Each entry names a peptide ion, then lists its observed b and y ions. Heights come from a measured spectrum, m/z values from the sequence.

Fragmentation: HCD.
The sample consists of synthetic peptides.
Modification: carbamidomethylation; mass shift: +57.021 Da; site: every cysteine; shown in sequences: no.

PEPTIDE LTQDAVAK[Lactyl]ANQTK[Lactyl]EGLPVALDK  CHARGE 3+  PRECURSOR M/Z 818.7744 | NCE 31
147.113 286 y1
215.139 335 b2
262.140 408 y2
273.168 80 y5^2+
321.695 68 y6^2+
343.198 148 b3
375.224 260 y3
446.261 301 y4
458.225 173 b4
529.262 200 b5
545.329 51 y5
621.851 46 y11^2+
628.330 87 b6
642.382 999 y6
657.338 9 b12^2+
685.880 21 y12^2+
699.367 118 b7
755.466 30 y7
812.488 497 y8
899.483 89 b8
913.997 23 y16^2+
941.530 445 y9
970.520 19 b9
1040.550 9 b19^2+
1084.563 90 b10
1141.646 304 y10
1154.605 34 b21^2+
1212.622 40 b11
1242.694 231 y11
1313.670 9 b12
1484.796 64 y13
1555.833 55 y14

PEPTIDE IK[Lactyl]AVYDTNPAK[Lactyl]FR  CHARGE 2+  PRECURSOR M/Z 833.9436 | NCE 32
175.119 347 y1
314.207 889 b2
322.187 89 y2
385.245 999 b3
484.313 158 b4
489.251 155 b8^2+
522.303 60 y3
573.295 7 b10^2+
592.291 76 y9^2+
593.341 3 y4
647.376 52 b5
677.344 15 y11^2+
690.393 274 y5
762.403 34 b6
804.436 238 y6
863.451 14 b7
905.484 255 y7
1020.511 351 y8
1183.574 731 y9
1282.643 449 y10
1353.680 846 y11

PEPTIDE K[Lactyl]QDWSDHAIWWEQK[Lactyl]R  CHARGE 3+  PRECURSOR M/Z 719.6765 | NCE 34
175.119 351 y1
329.182 237 b2
375.235 63 y2
444.209 136 b3
485.207 297 b7^2+
503.294 165 y3
520.725 158 b8^2+
577.267 28 b9^2+
630.288 33 b4
632.336 346 y4
663.341 39 y9^2+
720.855 29 y10^2+
764.371 32 y11^2+
818.416 578 y5
832.347 128 b6
857.410 88 y12^2+
914.924 158 y13^2+
969.406 44 b7
978.953 23 y14^2+
1004.495 999 y6
1040.443 134 b8
1117.579 431 y7
1153.527 118 b9
1188.616 301 y8
1325.675 47 y9
1339.607 21 b10

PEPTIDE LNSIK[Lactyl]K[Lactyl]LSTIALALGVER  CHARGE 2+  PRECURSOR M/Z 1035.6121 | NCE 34
175.119 515 y1
228.134 310 b2
304.162 112 y2
315.166 412 b3
460.251 168 y4
644.373 282 y6
828.483 473 b6
828.494 473 y8
941.567 236 b7
941.578 236 y9
1042.625 328 y10
1129.646 999 b9
1129.658 999 y11
1242.730 925 b10
1242.742 925 y12
1442.858 572 y13
1642.974 257 y14